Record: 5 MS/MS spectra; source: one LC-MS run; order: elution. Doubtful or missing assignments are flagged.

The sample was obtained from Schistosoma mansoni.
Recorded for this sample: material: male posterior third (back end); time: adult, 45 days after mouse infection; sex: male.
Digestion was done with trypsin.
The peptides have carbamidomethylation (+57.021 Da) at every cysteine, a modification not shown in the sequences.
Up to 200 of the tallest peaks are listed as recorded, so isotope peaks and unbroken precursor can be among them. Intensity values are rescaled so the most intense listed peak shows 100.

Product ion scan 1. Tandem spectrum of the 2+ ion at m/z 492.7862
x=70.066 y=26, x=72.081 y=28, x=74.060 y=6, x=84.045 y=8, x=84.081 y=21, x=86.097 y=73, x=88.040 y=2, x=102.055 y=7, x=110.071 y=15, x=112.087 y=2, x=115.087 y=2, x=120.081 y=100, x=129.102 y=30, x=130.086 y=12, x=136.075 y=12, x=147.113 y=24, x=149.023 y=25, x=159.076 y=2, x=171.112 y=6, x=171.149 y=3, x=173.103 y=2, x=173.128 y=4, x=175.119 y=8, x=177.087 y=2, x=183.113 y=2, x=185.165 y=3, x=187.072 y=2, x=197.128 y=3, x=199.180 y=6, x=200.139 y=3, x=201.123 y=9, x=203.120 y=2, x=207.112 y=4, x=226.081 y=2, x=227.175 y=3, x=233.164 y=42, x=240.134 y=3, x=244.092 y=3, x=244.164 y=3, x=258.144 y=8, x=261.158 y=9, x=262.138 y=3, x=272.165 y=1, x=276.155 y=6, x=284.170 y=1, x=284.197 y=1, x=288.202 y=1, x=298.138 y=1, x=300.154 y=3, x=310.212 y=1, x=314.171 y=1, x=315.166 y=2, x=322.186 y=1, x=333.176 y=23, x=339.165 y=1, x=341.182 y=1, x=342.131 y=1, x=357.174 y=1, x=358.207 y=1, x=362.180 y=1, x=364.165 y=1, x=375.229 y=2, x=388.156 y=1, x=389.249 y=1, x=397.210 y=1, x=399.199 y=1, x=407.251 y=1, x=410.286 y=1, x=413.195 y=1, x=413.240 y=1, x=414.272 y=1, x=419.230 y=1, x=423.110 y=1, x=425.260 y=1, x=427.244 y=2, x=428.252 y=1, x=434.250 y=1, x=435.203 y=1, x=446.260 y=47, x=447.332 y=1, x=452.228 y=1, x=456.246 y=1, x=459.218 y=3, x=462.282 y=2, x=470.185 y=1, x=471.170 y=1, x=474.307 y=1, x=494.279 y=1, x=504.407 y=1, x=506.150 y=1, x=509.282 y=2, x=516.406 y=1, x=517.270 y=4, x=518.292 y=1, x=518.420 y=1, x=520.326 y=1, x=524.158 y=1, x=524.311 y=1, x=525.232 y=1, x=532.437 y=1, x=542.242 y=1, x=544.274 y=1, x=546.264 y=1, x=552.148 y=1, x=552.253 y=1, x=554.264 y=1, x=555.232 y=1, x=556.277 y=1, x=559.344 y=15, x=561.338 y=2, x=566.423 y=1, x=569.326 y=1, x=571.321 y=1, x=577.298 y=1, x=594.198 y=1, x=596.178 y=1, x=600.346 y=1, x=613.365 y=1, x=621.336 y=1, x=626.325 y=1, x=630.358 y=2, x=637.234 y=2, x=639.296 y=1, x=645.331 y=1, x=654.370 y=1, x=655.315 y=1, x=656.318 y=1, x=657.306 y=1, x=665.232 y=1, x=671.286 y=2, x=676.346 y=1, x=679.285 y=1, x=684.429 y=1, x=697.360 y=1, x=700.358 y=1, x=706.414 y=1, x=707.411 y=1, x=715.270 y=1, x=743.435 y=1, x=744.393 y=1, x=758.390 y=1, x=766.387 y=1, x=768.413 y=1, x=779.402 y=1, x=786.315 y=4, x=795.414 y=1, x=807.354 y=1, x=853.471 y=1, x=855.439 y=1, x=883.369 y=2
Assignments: no assignments
Peptide call: no peptide assigned

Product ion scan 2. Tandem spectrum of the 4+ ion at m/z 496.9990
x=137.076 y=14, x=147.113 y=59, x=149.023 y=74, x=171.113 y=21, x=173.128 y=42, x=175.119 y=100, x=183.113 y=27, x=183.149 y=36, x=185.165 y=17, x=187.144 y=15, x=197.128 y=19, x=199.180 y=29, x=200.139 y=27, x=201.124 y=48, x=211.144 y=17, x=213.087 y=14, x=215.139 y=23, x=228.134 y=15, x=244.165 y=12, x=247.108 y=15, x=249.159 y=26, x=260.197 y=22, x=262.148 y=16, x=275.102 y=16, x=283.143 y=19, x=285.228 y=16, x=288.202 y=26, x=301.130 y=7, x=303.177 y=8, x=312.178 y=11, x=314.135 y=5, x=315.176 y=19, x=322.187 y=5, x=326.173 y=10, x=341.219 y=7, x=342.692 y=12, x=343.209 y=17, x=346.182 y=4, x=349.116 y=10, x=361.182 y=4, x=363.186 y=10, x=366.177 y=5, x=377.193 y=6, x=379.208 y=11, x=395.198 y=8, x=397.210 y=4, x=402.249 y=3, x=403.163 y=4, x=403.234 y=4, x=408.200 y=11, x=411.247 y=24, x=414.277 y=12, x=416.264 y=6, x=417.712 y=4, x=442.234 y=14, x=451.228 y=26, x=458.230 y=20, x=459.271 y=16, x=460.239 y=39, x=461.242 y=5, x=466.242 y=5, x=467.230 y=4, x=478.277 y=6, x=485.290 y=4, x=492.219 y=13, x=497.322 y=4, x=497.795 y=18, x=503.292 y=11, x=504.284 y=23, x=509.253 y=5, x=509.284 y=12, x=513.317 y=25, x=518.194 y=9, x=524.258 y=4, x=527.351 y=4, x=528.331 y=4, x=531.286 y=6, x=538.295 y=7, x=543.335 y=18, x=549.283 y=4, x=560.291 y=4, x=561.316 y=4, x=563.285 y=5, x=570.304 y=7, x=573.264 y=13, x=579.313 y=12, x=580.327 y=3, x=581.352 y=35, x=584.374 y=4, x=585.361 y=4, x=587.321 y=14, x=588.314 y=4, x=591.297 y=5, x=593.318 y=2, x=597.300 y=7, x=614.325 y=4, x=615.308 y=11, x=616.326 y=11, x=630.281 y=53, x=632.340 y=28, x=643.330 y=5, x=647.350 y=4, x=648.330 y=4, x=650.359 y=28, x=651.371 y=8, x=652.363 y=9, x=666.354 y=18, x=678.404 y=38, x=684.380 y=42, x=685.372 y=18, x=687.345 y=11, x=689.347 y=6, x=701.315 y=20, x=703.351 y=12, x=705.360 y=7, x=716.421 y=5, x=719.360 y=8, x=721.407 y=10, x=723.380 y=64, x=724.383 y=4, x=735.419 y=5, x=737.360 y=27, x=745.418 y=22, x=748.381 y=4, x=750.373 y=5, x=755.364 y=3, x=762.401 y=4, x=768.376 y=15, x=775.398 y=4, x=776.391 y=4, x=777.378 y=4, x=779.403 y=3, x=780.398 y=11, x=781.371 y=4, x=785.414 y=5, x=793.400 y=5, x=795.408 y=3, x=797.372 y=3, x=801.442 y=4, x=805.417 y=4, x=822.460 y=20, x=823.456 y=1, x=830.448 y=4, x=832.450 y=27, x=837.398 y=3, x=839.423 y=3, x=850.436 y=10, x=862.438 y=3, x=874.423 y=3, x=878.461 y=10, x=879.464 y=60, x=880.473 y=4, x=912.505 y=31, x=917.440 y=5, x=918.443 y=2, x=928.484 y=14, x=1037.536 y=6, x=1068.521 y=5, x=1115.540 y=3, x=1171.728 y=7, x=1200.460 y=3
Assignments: no assignments
Peptide call: no reliable match

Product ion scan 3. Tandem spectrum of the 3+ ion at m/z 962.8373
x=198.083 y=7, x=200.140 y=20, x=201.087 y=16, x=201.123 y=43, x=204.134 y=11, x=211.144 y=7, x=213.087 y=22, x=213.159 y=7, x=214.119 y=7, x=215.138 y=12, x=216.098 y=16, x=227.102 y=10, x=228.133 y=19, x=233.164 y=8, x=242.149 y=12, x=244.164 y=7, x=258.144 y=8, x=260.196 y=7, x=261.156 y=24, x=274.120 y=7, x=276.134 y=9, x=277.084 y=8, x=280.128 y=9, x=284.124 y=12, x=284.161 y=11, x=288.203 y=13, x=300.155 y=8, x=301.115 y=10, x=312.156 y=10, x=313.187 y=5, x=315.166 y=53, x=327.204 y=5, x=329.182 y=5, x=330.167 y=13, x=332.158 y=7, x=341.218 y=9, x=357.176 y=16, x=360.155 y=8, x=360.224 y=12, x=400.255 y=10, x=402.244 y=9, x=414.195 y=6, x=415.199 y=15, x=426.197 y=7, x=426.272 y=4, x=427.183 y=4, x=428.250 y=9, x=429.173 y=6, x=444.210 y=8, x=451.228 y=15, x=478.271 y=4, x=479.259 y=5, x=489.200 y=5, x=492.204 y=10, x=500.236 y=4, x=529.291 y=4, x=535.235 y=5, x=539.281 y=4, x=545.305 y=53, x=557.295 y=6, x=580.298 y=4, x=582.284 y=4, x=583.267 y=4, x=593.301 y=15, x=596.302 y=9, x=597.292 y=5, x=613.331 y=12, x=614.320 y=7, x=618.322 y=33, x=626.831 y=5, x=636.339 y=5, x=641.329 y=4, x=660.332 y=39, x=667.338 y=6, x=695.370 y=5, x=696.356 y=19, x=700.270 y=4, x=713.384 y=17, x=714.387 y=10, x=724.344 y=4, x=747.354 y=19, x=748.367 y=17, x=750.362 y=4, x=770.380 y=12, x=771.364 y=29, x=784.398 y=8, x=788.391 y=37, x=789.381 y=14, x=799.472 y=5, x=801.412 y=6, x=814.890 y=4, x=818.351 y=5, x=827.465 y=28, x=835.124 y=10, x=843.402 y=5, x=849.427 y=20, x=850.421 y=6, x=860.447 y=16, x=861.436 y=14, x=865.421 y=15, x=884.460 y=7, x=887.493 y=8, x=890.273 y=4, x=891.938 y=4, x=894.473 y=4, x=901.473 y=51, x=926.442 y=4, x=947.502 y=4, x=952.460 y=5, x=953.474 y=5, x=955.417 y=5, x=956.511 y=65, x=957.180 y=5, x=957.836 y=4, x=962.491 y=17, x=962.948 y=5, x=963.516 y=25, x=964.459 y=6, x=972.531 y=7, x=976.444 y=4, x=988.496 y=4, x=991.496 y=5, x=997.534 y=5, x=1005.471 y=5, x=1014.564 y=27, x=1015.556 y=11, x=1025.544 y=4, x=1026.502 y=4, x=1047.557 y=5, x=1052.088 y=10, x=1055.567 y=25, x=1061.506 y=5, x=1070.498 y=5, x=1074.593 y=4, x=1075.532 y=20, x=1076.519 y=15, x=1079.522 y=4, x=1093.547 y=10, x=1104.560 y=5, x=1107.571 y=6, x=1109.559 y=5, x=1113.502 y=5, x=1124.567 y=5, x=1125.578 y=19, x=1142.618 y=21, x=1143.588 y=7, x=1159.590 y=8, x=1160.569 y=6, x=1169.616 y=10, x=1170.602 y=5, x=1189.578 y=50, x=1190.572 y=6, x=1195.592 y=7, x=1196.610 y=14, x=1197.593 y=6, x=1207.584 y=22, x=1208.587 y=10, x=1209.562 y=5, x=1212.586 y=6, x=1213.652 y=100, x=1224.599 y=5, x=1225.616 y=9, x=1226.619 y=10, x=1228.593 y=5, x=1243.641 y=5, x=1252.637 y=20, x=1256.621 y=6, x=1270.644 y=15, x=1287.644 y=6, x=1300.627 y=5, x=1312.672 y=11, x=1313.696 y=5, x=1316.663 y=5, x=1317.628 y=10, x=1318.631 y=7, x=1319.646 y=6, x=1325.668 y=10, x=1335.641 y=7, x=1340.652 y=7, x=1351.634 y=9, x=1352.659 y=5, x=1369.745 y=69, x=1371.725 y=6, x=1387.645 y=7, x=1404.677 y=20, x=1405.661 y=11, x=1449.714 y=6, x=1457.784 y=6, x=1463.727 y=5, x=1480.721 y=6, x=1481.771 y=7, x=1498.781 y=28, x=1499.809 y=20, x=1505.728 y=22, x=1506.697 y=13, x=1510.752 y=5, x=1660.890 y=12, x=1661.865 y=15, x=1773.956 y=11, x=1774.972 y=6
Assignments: no assignments
Peptide call: none found

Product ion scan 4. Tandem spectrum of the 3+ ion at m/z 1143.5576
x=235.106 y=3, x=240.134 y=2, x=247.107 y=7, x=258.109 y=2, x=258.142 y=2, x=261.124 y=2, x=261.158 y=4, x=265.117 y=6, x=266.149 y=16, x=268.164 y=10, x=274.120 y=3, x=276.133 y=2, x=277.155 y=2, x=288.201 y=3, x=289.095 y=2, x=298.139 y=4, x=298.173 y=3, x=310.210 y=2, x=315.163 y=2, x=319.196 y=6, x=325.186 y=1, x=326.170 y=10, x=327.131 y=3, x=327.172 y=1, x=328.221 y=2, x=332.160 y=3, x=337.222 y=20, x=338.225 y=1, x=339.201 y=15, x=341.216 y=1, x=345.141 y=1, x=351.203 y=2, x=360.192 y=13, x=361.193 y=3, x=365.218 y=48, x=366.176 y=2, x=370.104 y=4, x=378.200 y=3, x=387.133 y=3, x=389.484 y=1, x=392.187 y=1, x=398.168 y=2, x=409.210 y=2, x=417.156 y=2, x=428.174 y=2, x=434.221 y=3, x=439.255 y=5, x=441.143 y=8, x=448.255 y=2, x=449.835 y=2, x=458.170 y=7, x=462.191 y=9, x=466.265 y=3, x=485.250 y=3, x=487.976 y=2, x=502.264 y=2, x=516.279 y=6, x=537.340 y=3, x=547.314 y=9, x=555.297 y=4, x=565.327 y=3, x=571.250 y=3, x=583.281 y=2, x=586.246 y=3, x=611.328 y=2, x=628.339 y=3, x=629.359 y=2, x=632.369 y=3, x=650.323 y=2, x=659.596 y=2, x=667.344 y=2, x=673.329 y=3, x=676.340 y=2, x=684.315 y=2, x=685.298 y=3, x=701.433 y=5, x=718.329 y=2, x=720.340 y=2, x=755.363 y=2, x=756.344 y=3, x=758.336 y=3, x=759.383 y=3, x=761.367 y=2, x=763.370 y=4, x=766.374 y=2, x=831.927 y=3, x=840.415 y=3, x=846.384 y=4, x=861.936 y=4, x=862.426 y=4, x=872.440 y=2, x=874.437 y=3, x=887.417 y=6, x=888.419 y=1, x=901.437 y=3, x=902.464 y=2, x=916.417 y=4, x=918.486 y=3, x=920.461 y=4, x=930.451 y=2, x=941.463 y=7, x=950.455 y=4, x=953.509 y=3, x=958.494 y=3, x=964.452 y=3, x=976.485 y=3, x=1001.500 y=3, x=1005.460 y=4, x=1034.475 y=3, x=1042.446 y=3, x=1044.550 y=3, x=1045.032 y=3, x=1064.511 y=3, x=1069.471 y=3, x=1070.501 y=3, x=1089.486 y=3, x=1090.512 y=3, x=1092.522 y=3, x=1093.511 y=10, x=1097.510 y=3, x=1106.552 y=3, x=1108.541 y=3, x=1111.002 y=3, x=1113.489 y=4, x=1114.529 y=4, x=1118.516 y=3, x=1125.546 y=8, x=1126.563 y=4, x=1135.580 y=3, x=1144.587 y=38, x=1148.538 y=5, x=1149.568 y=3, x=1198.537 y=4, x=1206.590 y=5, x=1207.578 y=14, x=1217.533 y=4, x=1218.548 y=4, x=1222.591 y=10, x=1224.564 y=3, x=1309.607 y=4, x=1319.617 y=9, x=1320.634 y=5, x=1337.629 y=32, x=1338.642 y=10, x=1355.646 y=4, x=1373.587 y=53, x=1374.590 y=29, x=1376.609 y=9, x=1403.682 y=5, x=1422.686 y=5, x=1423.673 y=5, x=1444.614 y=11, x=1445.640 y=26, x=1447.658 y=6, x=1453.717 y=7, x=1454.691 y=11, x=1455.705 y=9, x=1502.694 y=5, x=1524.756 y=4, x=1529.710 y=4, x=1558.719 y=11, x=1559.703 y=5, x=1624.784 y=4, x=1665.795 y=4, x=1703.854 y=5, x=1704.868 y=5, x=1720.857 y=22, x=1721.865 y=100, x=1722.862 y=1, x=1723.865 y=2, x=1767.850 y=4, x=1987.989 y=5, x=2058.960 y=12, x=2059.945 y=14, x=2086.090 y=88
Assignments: no assignments
Peptide call: none found
Part of the spectrum fits: TVPPAVPGITFLSGGQSELDATK, 2+, precursor 1143.10. Ions: y3 = 319.196, y4 = 434.221, b5 = 466.265, y11 = 1092.522, y14 = 1453.717

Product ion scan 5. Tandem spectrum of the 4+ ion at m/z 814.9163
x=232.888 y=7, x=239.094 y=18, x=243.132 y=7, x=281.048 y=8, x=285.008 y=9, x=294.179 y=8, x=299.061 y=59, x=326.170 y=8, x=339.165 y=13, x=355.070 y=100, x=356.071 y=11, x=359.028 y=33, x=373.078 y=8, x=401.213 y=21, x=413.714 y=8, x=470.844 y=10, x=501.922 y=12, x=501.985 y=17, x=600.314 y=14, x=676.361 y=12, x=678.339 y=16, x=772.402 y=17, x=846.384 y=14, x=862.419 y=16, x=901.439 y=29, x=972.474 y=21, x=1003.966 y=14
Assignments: no assignments
Peptide call: unidentified